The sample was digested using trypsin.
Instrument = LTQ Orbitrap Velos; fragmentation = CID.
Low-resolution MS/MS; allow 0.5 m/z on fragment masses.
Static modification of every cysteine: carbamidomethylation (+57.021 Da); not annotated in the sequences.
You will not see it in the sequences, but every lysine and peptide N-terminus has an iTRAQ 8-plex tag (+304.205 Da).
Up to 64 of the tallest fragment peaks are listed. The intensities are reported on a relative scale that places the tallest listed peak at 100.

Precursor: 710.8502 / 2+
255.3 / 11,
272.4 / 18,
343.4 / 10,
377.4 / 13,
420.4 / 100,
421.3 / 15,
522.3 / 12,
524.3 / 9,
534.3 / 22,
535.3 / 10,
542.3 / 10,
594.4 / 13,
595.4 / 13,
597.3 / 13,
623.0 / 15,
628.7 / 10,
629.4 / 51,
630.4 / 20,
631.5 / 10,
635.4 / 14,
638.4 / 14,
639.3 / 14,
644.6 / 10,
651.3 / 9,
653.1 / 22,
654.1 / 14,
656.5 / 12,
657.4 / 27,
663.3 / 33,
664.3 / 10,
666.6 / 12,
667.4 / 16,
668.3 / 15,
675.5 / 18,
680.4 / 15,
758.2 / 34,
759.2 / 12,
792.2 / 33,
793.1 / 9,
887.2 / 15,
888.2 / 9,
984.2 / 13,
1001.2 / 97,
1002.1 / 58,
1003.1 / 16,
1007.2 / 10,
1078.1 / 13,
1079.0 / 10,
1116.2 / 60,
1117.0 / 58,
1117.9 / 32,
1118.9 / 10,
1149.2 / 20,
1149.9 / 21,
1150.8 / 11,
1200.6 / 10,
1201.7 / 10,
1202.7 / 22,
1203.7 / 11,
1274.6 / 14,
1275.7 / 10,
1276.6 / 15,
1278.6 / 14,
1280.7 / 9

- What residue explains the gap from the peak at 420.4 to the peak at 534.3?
  Gap: 113.9 | Match: asparagine (N) | Residue mass: 114.0

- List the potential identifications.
  DNEESQAAPR - very strong, 99%

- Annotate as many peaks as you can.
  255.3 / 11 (unknown),
272.4 / 18 (unknown),
343.4 / 10 (unknown),
377.4 / 13 (unknown),
420.4 / 100 (b1+),
421.3 / 15 (b1+ isotope),
522.3 / 12 (unknown),
524.3 / 9 (unknown),
534.3 / 22 (b2+),
535.3 / 10 (b2+ isotope),
542.3 / 10 (y5+),
594.4 / 13 (unknown),
595.4 / 13 (unknown),
597.3 / 13 (unknown),
623.0 / 15 (unknown),
628.7 / 10 (unknown),
629.4 / 51 (y6+),
630.4 / 20 (y6+ isotope),
631.5 / 10 (unknown),
635.4 / 14 (a3+),
638.4 / 14 (unknown),
639.3 / 14 (unknown),
644.6 / 10 (unknown),
651.3 / 9 (unknown),
653.1 / 22 (unknown),
654.1 / 14 (unknown),
656.5 / 12 (unknown),
657.4 / 27 (unknown),
663.3 / 33 (b3+),
664.3 / 10 (b3+ isotope),
666.6 / 12 (unknown),
667.4 / 16 (unknown),
668.3 / 15 (unknown),
675.5 / 18 (unknown),
680.4 / 15 (unknown),
758.2 / 34 (y7+),
759.2 / 12 (y7+ isotope),
792.2 / 33 (b4+),
793.1 / 9 (b4+ isotope),
887.2 / 15 (y8+),
888.2 / 9 (y8+ isotope),
984.2 / 13 (unknown),
1001.2 / 97 (y9+),
1002.1 / 58 (y9+ isotope),
1003.1 / 16 (unknown),
1007.2 / 10 (unknown),
1078.1 / 13 (unknown),
1079.0 / 10 (unknown),
1116.2 / 60 (unknown),
1117.0 / 58 (unknown),
1117.9 / 32 (unknown),
1118.9 / 10 (unknown),
1149.2 / 20 (unknown),
1149.9 / 21 (unknown),
1150.8 / 11 (unknown),
1200.6 / 10 (unknown),
1201.7 / 10 (unknown),
1202.7 / 22 (unknown),
1203.7 / 11 (unknown),
1274.6 / 14 (unknown),
1275.7 / 10 (unknown),
1276.6 / 15 (unknown),
1278.6 / 14 (unknown),
1280.7 / 9 (unknown)

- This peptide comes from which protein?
  Tudor domain-containing protein 3 (Tdrd3, A0A8I6A6B7, Rattus norvegicus), residues 84 to 93.

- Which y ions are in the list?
  y5, y6, y7, y8 and y9.

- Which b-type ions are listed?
  b1, b2, b3 and b4.

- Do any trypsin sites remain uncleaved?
  No missed sites.